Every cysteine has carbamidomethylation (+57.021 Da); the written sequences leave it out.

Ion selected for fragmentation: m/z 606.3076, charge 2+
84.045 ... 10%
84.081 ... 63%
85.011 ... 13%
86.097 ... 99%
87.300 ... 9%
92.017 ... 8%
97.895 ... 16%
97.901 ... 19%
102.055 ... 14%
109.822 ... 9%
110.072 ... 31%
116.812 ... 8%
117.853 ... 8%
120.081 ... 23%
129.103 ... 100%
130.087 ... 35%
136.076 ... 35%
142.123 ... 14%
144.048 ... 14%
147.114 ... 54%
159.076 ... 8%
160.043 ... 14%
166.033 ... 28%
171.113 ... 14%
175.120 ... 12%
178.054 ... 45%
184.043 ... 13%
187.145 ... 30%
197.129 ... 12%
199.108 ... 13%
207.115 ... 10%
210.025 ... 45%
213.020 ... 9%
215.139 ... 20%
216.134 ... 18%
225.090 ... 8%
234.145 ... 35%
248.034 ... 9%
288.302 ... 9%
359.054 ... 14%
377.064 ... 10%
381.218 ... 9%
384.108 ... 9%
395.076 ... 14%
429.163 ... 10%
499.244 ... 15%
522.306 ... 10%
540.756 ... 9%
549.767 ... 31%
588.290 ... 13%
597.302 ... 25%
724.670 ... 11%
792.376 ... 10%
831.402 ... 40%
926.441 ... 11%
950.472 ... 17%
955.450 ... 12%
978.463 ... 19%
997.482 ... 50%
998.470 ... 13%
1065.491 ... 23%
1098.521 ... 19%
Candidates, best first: {"LTAMREEFSK": "99%"}
Mods: none
Theoretical neutral mass: 1210.6016 Da
Bond coverage: 6 of 9
Neutral mass: 1210.601 Da
Ions assigned:
84.045 ... 10% "imm(E-H2O)"
84.081 ... 63% "imm(K-NH3)"
85.011 ... 13% "?"
86.097 ... 99% "imm(L/I)"
87.300 ... 9% "?"
92.017 ... 8% "?"
97.895 ... 16% "?"
97.901 ... 19% "?"
102.055 ... 14% "imm(E)"
109.822 ... 9% "?"
110.072 ... 31% "?"
116.812 ... 8% "?"
117.853 ... 8% "?"
120.081 ... 23% "imm(F)"
129.103 ... 100% "y1-H2O"
130.087 ... 35% "y1-NH3"
136.076 ... 35% "?"
142.123 ... 14% "?"
144.048 ... 14% "?"
147.114 ... 54% "y1"
159.076 ... 8% "?"
160.043 ... 14% "?"
166.033 ... 28% "?"
171.113 ... 14% "?"
175.120 ... 12% "?"
178.054 ... 45% "?"
184.043 ... 13% "?"
187.145 ... 30% "a2"
197.129 ... 12% "b2-H2O"
199.108 ... 13% "?"
207.115 ... 10% "?"
210.025 ... 45% "?"
213.020 ... 9% "?"
215.139 ... 20% "b2"
216.134 ... 18% "y2-H2O"
225.090 ... 8% "?"
234.145 ... 35% "y2"
248.034 ... 9% "?"
288.302 ... 9% "?"
359.054 ... 14% "?"
377.064 ... 10% "?"
381.218 ... 9% "y3"
384.108 ... 9% "?"
395.076 ... 14% "?"
429.163 ... 10% "?"
499.244 ... 15% "y8²⁺"
522.306 ... 10% "?"
540.756 ... 9% "y9-H2O²⁺"
549.767 ... 31% "y9²⁺"
588.290 ... 13% "?"
597.302 ... 25% "precursor-H2O²⁺"
724.670 ... 11% "?"
792.376 ... 10% "?"
831.402 ... 40% "b7"
926.441 ... 11% "y7"
950.472 ... 17% "a8"
955.450 ... 12% "?"
978.463 ... 19% "b8"
997.482 ... 50% "y8"
998.470 ... 13% "?"
1065.491 ... 23% "b9"
1098.521 ... 19% "y9"

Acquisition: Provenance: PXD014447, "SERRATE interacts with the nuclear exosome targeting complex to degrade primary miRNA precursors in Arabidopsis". The origin of the sample is Arabidopsis thaliana. enzyme=trypsin. Measurements were performed with Q Exactive as the instrument.